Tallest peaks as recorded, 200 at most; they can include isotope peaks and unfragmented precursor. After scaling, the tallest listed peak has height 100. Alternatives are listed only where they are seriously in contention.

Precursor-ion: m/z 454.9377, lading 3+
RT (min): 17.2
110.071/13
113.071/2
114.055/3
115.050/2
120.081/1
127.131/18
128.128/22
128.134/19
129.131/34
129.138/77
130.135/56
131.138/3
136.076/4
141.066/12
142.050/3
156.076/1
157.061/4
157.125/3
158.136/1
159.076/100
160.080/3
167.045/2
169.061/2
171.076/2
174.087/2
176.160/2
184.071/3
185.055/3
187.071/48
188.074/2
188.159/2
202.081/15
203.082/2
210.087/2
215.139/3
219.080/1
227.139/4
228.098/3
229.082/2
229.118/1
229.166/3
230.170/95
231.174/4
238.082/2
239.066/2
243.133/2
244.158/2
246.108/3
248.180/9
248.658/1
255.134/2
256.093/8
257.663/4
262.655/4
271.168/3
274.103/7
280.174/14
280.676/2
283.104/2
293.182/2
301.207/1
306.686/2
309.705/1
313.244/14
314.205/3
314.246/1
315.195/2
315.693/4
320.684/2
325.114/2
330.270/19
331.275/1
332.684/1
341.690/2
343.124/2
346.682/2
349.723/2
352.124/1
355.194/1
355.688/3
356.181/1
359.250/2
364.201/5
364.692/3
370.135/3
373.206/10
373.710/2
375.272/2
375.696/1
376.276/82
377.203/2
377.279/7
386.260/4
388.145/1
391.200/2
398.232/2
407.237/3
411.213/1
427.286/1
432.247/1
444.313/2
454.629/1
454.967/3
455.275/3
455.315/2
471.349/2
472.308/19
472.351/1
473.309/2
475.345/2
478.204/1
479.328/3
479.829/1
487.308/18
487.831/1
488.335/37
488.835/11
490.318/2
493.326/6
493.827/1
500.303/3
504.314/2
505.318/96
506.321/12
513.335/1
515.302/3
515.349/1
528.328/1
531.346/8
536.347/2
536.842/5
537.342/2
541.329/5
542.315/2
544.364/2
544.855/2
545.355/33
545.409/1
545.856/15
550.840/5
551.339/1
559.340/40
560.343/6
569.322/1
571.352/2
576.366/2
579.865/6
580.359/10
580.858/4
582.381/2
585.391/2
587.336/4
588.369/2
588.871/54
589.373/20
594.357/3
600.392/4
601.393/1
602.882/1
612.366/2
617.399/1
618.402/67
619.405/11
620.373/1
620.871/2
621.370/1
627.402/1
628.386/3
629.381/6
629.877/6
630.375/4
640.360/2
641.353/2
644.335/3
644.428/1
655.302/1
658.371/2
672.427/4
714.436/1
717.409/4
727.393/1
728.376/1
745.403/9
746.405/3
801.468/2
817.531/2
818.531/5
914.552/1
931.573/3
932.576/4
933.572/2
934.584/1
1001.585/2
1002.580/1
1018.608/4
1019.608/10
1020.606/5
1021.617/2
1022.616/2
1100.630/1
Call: DASNK[+229.1629]LEK[+229.1629]
Est. probability: 0.99
Mods: a TMT 6/10/11-plex tag on K5 and a TMT 6/10/11-plex tag on K8 | Formula: C53[13C]8H105N13[15N]2O19 | Theoretical neutral mass: 1361.7920 Da | Mass error: -0.6 ppm | Matched intensity: 76% | Bonds covered: 6 of 7 | Precursor neutral mass: 1361.791 Da | Stretches of unproven order: D1-A2
What each peak is: 127.131 = tag reporter, 128.128 = tag reporter, 128.134 = tag reporter, 129.131 = tag reporter, 129.138 = tag reporter, 130.135 = tag reporter, 131.138 = tag reporter, 159.076 = a2, 160.080 = a2 13C, 169.061 = b2-H2O, 174.087 = internal SN-CO, 184.071 = internal SN-H2O, 187.071 = b2, 188.074 = b2 13C, 202.081 = internal SN, 215.139 = internal LE-CO, 230.170 = cleaved tag, 231.174 = cleaved tag 13C, 243.133 = internal LE, 244.158 = y2-H2O^2+, 246.108 = a3, 256.093 = b3-H2O, 274.103 = b3, 309.705 = y3^2+, 359.250 = y1-NH3, 364.201 = b5-H2O^2+, 364.692 = b5-NH3^2+, 370.135 = b4-H2O, 373.206 = b5^2+, 373.710 = b5^2+ 13C, 376.276 = y1, 377.279 = y1 13C, 388.145 = b4, 444.313 = internal NK[+229.1629]-CO, 471.349 = internal K[+229.1629]L, 472.308 = internal NK[+229.1629], 472.351 = internal K[+229.1629]L 13C, 473.309 = internal NK[+229.1629] 13C, 479.328 = y4-H2O^2+, 479.829 = y4-H2O^2+ 13C, 487.308 = y2-H2O, 488.335 = y4^2+, 488.835 = y4^2+ 13C, 505.318 = y2, 506.321 = y2 13C, 536.347 = y5-H2O^2+, 536.842 = y5-NH3^2+, 537.342 = y5-NH3^2+ 13C, 541.329 = internal SNK[+229.1629]-H2O, 545.355 = y5^2+, 545.856 = y5^2+ 13C, 559.340 = internal SNK[+229.1629], 560.343 = internal SNK[+229.1629] 13C, 579.865 = y6-H2O^2+, 580.359 = y6-NH3^2+, 580.858 = y6-NH3^2+ 13C, 585.391 = internal NK[+229.1629]L, 588.871 = y6^2+, 589.373 = y6^2+ 13C, 600.392 = y3-H2O, 601.393 = y3-H2O 13C, 618.402 = y3, 619.405 = y3 13C, 630.375 = internal ASNK[+229.1629], 672.427 = internal SNK[+229.1629]L, 714.436 = internal NK[+229.1629]LE, 717.409 = a5, 727.393 = b5-H2O, 728.376 = b5-NH3, 745.403 = b5, 746.405 = b5 13C

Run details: The biological source of the sample is Chryseobacterium sp. P567. Experimental condition: strain: WX1; material: cells; time: 24 h; medium: doxycycline degradation medium. Digest: trypsin. The instrument in this experiment was Orbitrap Exploris 480; ions were fragmented by HCD.